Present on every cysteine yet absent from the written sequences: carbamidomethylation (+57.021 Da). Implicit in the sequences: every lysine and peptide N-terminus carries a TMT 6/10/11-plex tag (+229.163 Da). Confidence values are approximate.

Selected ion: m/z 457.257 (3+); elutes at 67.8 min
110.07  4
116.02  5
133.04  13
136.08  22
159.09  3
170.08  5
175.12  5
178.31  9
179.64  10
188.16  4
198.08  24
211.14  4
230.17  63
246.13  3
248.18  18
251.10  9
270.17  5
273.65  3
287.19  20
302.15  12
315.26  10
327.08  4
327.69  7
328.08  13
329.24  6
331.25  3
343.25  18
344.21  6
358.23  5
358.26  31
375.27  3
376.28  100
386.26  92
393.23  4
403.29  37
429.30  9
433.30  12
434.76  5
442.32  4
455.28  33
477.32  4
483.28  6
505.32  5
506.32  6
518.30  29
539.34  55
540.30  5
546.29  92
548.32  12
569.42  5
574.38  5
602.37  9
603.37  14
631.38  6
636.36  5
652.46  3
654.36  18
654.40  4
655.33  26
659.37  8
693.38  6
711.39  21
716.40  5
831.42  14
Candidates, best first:
- GVCLGDYK | high, 99%
Elemental formula: C55[13C]8H102N12[15N]2O17S; Theoretical neutral mass: 1368.7477 Da; Share of listed intensity explained: 61%; Bonds covered: 7 of 7; From protein: Alcohol dehydrogenase 6A (class V) (Adh6a, E9Q5Z6); Residues whose order the peaks leave open: none
Interpreted peaks:
y1: 376.28
y2: 539.34
y2²⁺: 270.17
y3: 654.36
y3²⁺: 327.69
y4: 711.39
b1: 287.19
b2: 386.26
b3: 546.29
b4: 659.37
b5: 716.40
b6: 831.42
y3-H2O: 636.36
y4-H2O: 693.38
a2: 358.26
a3: 518.30
a4: 631.38
Imm-C(cam): 133.04
Imm-Y: 136.08
intact tag: 230.17

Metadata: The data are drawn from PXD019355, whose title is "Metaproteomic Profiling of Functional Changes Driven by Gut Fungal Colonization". Source species: Mus musculus. Conditions of this sample: material: jejunal tissue. Digestion enzyme: trypsin. Setup: Orbitrap Fusion Lumos, HCD.